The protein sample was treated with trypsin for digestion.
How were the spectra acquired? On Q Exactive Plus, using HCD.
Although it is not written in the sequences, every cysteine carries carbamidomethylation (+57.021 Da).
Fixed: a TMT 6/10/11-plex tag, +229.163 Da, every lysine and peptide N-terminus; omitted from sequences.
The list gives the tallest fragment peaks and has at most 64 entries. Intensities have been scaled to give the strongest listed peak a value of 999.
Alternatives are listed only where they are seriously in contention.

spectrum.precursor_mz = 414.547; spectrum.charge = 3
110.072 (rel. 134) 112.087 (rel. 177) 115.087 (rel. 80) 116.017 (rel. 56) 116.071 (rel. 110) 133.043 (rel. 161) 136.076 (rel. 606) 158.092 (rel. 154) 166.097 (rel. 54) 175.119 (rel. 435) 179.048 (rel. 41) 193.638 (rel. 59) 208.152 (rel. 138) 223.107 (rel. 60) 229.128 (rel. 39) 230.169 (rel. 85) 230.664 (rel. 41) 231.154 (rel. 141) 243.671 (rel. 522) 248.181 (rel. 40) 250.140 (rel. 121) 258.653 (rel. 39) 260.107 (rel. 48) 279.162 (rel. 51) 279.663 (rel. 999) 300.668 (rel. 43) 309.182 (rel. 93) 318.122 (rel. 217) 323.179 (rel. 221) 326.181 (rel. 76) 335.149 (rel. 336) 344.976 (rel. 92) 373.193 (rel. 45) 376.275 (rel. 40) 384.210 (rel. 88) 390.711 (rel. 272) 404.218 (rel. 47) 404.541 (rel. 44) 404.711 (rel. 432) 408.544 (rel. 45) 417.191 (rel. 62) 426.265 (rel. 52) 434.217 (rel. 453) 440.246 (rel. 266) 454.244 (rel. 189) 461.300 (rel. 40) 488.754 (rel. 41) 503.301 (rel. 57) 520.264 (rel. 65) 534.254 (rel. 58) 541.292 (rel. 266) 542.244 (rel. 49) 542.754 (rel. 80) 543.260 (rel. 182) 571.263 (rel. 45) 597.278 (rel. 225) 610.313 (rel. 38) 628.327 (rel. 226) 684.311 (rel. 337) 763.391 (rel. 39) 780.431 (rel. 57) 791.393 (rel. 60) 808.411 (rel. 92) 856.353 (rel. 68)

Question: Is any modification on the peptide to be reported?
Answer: No, none to report.

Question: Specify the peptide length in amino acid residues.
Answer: 8 residues.

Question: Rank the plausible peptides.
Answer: RGDSYVCR
Match probability: 99%
Competing matches: -

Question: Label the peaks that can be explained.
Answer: 112.087 -> R-NH3 immonium | 133.043 -> C(cam) immonium | 136.076 -> Y immonium | 158.092 -> y1-NH3 | 175.119 -> y1 | 193.638 -> b1²⁺ | 230.169 -> cleaved tag | 260.107 -> int(VC) | 279.663 -> b3²⁺ | 318.122 -> y2-NH3 | 323.179 -> b4²⁺ | 335.149 -> y2 | 404.711 -> b5²⁺ | 408.544 -> precursor-H2O³⁺ | 417.191 -> y3-NH3 | 426.265 -> b2-NH3 | 434.217 -> y3 | 454.244 -> b6²⁺ | 534.254 -> b7²⁺ | 541.292 -> b3-NH3 | 597.278 -> y4 | 628.327 -> b4-NH3 | 684.311 -> y5 | 791.393 -> b5-NH3 | 808.411 -> b5 | 856.353 -> y7

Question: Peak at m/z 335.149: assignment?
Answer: Ion: y2. m/z: 335.149. Corresponds to the last 2 residues (CR), charge 1+.

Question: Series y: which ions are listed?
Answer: y1, y2, y3, y4, y5 and y7.